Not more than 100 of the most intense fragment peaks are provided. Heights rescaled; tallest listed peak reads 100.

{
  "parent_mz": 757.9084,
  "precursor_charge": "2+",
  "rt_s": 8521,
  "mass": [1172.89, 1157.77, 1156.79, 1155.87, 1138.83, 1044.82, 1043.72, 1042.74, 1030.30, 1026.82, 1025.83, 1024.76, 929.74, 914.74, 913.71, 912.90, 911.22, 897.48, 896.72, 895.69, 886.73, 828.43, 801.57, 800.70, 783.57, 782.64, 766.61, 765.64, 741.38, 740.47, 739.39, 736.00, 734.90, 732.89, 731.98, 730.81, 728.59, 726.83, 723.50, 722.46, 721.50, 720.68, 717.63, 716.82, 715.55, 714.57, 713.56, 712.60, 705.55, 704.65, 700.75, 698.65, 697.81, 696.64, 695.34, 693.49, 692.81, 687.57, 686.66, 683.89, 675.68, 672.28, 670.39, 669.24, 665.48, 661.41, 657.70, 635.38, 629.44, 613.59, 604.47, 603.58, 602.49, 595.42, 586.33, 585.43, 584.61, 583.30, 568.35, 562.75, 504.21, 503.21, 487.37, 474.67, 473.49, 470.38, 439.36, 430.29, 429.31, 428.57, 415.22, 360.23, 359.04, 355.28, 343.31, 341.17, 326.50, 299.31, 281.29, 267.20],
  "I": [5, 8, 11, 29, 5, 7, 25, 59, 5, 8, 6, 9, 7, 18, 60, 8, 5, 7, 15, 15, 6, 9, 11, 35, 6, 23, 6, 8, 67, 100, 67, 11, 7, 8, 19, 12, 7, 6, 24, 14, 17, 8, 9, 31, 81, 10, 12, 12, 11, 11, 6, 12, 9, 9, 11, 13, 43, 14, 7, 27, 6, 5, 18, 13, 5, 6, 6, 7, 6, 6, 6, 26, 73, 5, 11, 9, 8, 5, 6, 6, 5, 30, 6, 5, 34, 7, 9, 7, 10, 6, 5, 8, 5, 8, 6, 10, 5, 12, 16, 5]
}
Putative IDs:
#1 QTLDQTLLELNNL, probability 0.99
Calculated monoisotopic mass: 1513.7988 Da | Precursor mass error: +2.3 ppm | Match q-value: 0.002 | Observed mass: 1513.802 Da | Termini: one end was not made by the enzyme
Identified fragments:
b(3)-NH3	326.50
y(3)	360.23
y(4)	473.49
y(4) M+1	474.67
y(5)-NH3	585.43
b(5)	586.33
y(5)	602.49
y(5) M+1	603.58
b(6)-NH3	670.39
b(6)	687.57
y(6)	715.55
b(7)-H2O	782.64
b(7)	800.70
b(7) M+1	801.57
b(8)-H2O	895.69
b(8)-NH3	896.72
b(8)	913.71
b(8) M+1	914.74
y(8)	929.74
b(9)-H2O	1024.76
b(9)	1042.74
b(9) M+1	1043.72
b(10)-NH3	1138.83
b(10)	1155.87
b(10) M+1	1156.79
y(10)	1172.89

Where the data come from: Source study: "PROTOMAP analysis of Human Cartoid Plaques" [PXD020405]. Sample origin: Homo sapiens. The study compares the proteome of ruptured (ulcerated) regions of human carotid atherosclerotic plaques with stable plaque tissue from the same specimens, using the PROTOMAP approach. Enzyme used for proteolysis: trypsin. The peptide ions were fragmented by CID. MS2 resolution: low (0.5 m/z tolerance).